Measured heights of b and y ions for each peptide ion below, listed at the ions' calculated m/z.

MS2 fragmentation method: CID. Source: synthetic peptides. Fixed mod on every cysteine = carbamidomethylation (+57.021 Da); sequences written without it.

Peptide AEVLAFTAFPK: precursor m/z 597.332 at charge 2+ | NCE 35
201.09 → 222 = b2,
244.17 → 333 = y2,
300.16 → 333 = b3,
391.23 → 999 = y3,
413.24 → 333 = b4,
462.27 → 333 = y4,
484.28 → 555 = b5,
497.29 → 222 = y9++,
561.81 → 222 = y10++,
563.32 → 555 = y5,
631.34 → 222 = b6,
710.39 → 777 = y6,
732.39 → 222 = b7,
781.42 → 888 = y7,
803.43 → 777 = b8,
894.51 → 555 = y8,
950.50 → 444 = b9,
993.58 → 333 = y9

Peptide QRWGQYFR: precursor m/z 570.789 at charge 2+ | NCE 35
175.12 → 180 = y1,
285.17 → 170 = b2,
322.19 → 120 = y2,
328.67 → 10 = b5++,
410.20 → 30 = b6++,
428.71 → 40 = y6++,
471.25 → 70 = b3,
483.73 → 60 = b7++,
485.25 → 370 = y3,
506.76 → 140 = y7++,
528.27 → 170 = b4,
613.31 → 100 = y4,
656.33 → 180 = b5,
670.33 → 430 = y5,
819.39 → 310 = b6,
856.41 → 999 = y6,
966.46 → 470 = b7

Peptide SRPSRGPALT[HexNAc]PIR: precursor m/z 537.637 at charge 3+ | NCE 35
175.12 → 160 = y1,
244.14 → 170 = b2,
288.20 → 10 = y2,
292.67 → 160 = b5++,
321.18 → 60 = b6++,
341.19 → 20 = b3,
369.70 → 10 = b7++,
385.26 → 70 = y3,
405.22 → 40 = b8++,
428.23 → 20 = b4,
437.26 → 30 = y6++,
461.76 → 50 = b9++,
584.33 → 60 = b5,
613.83 → 20 = b10++,
635.86 → 20 = y10++,
641.35 → 10 = b6,
662.35 → 40 = b11++,
684.39 → 999 = y11++,
689.38 → 40 = y4,
718.90 → 769 = b12++,
762.44 → 10 = y12++,
802.47 → 20 = y5,
970.56 → 50 = y7,
1027.58 → 90 = y8

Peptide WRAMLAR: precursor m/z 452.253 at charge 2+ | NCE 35
175.12 → 400 = y1,
246.16 → 40 = y2,
281.16 → 30 = y5++,
329.68 → 40 = b5++,
343.19 → 250 = b2,
359.24 → 180 = y3,
414.22 → 50 = b3,
490.28 → 160 = y4,
545.27 → 110 = b4,
561.32 → 999 = y5,
658.35 → 450 = b5,
729.39 → 839 = b6

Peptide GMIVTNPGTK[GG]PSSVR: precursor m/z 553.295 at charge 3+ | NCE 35
189.07 → 60 = b2,
273.16 → 20 = y5++,
302.15 → 130 = b3,
394.22 → 40 = y6++,
401.22 → 70 = b4,
444.75 → 20 = y7++,
502.27 → 40 = b5,
521.79 → 110 = y9++,
545.30 → 80 = y5,
578.81 → 80 = y10++,
616.31 → 30 = b6,
629.33 → 370 = y11++,
678.87 → 999 = y12++,
713.37 → 10 = b7,
735.41 → 460 = y13++,
787.44 → 20 = y6

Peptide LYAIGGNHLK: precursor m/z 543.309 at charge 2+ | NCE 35
260.20 → 40 = y2,
284.66 → 10 = y5++,
313.17 → 20 = y6++,
348.19 → 50 = b3,
369.72 → 330 = y7++,
397.26 → 30 = y3,
405.24 → 40 = y8++,
413.71 → 10 = b8++,
461.28 → 40 = b4,
470.26 → 20 = b9++,
486.77 → 20 = y9++,
511.30 → 100 = y4,
518.30 → 30 = b5,
568.32 → 170 = y5,
575.32 → 20 = b6,
625.34 → 999 = y6,
689.36 → 20 = b7,
738.43 → 150 = y7,
809.46 → 10 = y8,
826.42 → 40 = b8,
939.50 → 80 = b9